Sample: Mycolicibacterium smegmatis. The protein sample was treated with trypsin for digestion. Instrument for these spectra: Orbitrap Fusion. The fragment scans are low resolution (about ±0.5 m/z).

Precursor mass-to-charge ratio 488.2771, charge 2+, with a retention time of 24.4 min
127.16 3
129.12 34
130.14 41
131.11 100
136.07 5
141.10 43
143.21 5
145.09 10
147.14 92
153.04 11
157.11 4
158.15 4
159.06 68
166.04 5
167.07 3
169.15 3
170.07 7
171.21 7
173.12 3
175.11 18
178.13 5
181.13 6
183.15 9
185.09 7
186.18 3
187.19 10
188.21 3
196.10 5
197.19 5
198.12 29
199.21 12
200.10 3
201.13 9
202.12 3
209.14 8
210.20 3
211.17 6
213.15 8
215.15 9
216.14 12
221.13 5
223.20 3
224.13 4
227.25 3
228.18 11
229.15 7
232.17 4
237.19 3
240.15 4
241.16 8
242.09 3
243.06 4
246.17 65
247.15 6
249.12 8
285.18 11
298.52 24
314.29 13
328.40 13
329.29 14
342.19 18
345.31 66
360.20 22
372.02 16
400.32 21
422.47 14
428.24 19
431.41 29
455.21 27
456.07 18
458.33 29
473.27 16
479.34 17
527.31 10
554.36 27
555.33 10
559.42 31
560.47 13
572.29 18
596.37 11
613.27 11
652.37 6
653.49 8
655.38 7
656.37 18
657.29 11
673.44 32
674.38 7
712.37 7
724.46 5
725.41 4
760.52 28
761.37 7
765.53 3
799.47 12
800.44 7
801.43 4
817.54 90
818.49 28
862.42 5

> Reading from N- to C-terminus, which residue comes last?
Lysine, symbol K.

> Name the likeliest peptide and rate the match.
GTGSNTIVVK
Match probability: 99%

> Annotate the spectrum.
y1-H2O = 129.12, y1-NH3 = 130.14, a2 = 131.11, b2-H2O = 141.10, y1 = 147.14, b2 = 159.06, b3-H2O = 198.12, b3 = 216.14, y2-H2O = 228.18, y2 = 246.17, b4-H2O = 285.18, y3 = 345.31, y4 = 458.33, precursor-H2O 2+ = 479.34, y5 = 559.42, y5 isotope = 560.47, b7-H2O = 613.27, y6-H2O = 655.38, y6 = 673.44, y6 isotope = 674.38, b8-H2O = 712.37, y7 = 760.52, y7 isotope = 761.37, y8-H2O = 799.47, y8 = 817.54, y8 isotope = 818.49

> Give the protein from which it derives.
Flavin-dependent monooxygenase, oxygenase subunit HsaA (MSMEI_5877, I7FLY1), residues 191 to 200.

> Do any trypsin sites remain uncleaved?
None were missed.

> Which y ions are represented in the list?
y1, y2, y3, y4, y5, y6, y7 and y8.